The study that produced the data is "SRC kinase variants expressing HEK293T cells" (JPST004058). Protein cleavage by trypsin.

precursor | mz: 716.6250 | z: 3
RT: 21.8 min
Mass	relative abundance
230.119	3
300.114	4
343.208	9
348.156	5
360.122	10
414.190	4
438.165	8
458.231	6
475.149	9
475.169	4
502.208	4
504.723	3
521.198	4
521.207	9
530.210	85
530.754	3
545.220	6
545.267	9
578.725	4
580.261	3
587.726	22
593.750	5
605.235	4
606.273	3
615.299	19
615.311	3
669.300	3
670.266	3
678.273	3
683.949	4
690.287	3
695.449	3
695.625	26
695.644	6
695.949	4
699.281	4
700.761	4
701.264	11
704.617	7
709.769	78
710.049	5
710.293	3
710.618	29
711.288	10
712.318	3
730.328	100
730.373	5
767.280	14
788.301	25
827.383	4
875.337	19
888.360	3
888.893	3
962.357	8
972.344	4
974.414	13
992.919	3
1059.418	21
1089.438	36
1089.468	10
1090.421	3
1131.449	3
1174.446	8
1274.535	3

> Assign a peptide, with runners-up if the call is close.
KDEELDPM[Oxidation]DPSSY[Phospho]SDAPR
Chance of being right: 99%

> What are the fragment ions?
y3+ 343.208, int DPM[Oxidation] 360.122, b7++ 414.190, y7++ 438.165, y4+ 458.231, int DPM[Oxidation]D 475.149, b4+ 502.208, y9-H2O++ 521.207, y9++ 530.210, b9++ 545.220, y5+ 545.267, y10-H2O++ 578.725, y10++ 587.726, b10++ 593.750, b5+ 615.299, parent-H3PO4+++ 683.949, y12-H2O++ 700.761, y12-NH3++ 701.264, y12++ 709.769, parent-H2O+++ 710.618, b6-H2O+ 712.318, b6+ 730.328, y13++ 767.280, y6+ 788.301, b7+ 827.383, y7+ 875.337, y15++ 888.360, y8+ 962.357, b8+ 974.414, y9+ 1059.418, b9+ 1089.438, y10+ 1174.446

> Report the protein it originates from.
Polyglutamine-binding protein 1 (PQBP1, O60828), residues 197 to 214.

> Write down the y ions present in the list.
y3, y4, y5, y6, y7, y8, y9, y10, y12, y13 and y15.

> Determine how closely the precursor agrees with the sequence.
The expected m/z is 716.6207, making the error +6.0 ppm.